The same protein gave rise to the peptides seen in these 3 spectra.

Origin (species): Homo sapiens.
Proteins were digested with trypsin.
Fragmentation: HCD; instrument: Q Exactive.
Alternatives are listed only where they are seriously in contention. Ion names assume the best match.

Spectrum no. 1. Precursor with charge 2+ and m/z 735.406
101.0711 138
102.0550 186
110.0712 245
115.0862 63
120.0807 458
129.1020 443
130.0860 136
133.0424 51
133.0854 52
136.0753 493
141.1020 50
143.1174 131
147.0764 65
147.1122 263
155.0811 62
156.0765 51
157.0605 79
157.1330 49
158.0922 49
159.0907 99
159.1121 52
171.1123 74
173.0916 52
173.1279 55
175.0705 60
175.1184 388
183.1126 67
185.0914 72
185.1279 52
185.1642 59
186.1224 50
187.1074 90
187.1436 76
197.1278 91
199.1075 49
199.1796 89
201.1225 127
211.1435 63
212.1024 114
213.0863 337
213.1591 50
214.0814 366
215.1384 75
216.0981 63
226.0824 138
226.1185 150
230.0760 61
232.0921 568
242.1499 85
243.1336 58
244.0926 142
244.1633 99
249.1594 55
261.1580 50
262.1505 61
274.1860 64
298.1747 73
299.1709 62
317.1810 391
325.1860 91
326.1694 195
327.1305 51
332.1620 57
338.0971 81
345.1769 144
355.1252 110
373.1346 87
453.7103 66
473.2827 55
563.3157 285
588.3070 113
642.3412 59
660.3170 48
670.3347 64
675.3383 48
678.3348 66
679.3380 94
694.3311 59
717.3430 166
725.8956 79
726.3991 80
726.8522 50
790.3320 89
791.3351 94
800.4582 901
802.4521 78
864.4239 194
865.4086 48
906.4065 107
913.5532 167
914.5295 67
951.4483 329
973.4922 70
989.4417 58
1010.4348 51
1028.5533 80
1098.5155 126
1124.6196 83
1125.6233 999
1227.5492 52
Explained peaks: immonium Q 101.0711; a2 147.0764; b2-H2O 157.0605; y1-NH3 158.0922; b2 175.0705; y1 175.1184; b3-H2O 214.0814; b3 232.0921; y2 262.1505; a4 317.1810; int. PVQ 325.1860; int. LPN[Deamidated] 326.1694; b4 345.1769; y10++ 563.3157; a7 642.3412; b7 670.3347; precursor-H2O++ 726.3991; y7 800.4582; y8 913.5532; y10 1125.6233
Assignment: SSGLPN[Deamidated]IPVQTISR 98%

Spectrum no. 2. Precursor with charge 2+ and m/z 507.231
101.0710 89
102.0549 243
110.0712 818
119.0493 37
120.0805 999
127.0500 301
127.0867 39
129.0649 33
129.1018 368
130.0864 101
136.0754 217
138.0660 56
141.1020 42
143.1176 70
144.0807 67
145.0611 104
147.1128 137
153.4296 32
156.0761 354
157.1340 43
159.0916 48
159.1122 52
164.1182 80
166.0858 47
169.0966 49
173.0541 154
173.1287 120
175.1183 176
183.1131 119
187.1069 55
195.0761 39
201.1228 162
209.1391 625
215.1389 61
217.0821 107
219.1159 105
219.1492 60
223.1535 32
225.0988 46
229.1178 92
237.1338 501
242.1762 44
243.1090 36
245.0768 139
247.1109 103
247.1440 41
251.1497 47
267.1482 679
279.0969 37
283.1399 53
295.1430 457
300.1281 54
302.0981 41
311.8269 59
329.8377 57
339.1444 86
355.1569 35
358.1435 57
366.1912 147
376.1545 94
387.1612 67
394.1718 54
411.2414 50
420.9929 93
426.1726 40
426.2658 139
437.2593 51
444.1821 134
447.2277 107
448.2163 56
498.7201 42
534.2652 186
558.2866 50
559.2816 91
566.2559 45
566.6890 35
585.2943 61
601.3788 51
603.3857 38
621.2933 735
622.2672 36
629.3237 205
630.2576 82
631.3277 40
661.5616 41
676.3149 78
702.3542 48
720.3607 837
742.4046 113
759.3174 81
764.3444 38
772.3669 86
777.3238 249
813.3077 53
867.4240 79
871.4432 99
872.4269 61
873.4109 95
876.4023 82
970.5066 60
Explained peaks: immonium H 110.0712; immonium F 120.0805; y1-H2O 138.0660; y1 156.0761; immonium W 159.0916; a2 209.1391; y2-H2O 225.0988; b2 237.1338; y2 243.1090; y3 300.1281; b3-H2O 366.1912; y4 387.1612; y5-H2O 426.1726; y5 444.1821; precursor-NH3++ 498.7201; y6 630.2576; y7-H2O 759.3174; y7 777.3238; y8 876.4023
Assignment: HVFWGSGSH 99%

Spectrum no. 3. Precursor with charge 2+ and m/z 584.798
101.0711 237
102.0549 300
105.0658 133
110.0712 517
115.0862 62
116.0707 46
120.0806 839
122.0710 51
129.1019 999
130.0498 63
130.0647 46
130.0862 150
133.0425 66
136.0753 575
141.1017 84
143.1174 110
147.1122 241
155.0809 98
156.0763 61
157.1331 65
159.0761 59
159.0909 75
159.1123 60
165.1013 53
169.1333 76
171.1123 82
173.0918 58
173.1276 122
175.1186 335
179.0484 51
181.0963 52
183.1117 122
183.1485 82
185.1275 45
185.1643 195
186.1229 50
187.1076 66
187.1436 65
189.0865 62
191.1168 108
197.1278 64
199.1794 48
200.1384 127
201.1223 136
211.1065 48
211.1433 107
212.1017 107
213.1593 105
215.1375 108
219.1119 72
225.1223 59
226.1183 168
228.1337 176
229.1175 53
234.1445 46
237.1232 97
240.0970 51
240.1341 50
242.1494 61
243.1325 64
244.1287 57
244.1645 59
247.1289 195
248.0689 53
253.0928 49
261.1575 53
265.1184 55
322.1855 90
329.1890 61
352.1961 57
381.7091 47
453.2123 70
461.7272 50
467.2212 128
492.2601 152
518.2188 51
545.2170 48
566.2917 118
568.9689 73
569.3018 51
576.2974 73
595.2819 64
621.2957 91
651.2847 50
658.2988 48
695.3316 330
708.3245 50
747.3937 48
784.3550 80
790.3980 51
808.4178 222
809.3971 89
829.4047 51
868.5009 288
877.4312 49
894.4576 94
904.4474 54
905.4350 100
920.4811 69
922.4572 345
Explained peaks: immonium E 102.0549; immonium H 110.0712; a2 187.1436; b2-H2O 197.1278; b2 215.1375; y2-H2O 229.1175; y2 247.1289; b3 352.1961; b8++ 461.7272; b4 467.2212; b5 566.2917; b6 695.3316; b7-H2O 790.3980; b7 808.4178; a8 894.4576; b8-H2O 904.4474; b8-NH3 905.4350; b8 922.4572
Assignment: LTHDVELNLD 99%

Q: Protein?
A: Transferrin receptor protein 1 (TFRC, P02786).

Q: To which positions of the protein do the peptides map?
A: SSGLPNIPVQTISR (326-339), LTHDVELNLD (601-610), HVFWGSGSH (699-707).

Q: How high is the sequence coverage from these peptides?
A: A total of 33 of 760 residues (4%).